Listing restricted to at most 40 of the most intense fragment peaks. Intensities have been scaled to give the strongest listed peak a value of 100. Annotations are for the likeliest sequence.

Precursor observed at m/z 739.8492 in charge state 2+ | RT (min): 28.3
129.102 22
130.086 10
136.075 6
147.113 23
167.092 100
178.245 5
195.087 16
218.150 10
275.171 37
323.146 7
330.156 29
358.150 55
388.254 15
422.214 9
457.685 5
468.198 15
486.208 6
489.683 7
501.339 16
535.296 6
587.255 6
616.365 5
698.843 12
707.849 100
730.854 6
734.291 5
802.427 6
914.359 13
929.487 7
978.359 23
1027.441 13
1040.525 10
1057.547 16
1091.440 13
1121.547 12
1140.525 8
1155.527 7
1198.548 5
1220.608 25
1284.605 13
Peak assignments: 147.113 [y1] | 218.150 [y2] | 275.171 [y3] | 388.254 [y4] | 501.339 [y5] | 616.365 [y6] | 1121.547 [y10] | 1284.605 [y11] | 358.150 [b2] | 486.208 [b3] | 587.255 [b4] | 734.291 [b5] | 978.359 [b7] | 489.683 [b7 2+] | 1091.440 [b8] | 129.102 [y1-H2O] | 130.086 [y1-NH3] | 929.487 [y9-CH4SO] | 1057.547 [y10-CH4SO] | 1220.608 [y11-CH4SO] | 468.198 [b3-H2O] | 914.359 [b7-CH4SO] | 1027.441 [b8-CH4SO] | 1140.525 [b9-CH4SO] | 167.092 [a1] | 330.156 [a2] | 707.849 [parent-CH4SO 2+] | 136.075 [immonium Y]
Peptide: H[Carbamidomethyl]YQTM[Oxidation]EDLLGAK
Conf.: favoured
Other candidates: [Carbamidomethyl]-HYQTM[Oxidation]EDLLGAK (outside chance)
Measured neutral mass: 1477.684 Da

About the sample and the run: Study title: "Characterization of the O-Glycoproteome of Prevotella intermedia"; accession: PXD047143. Sampled organism(s): Prevotella intermedia ATCC 25611 = DSM 20706. Experimental condition: strain: ATCC 25611. Digestion was done with trypsin. Instrument = Orbitrap Fusion Lumos.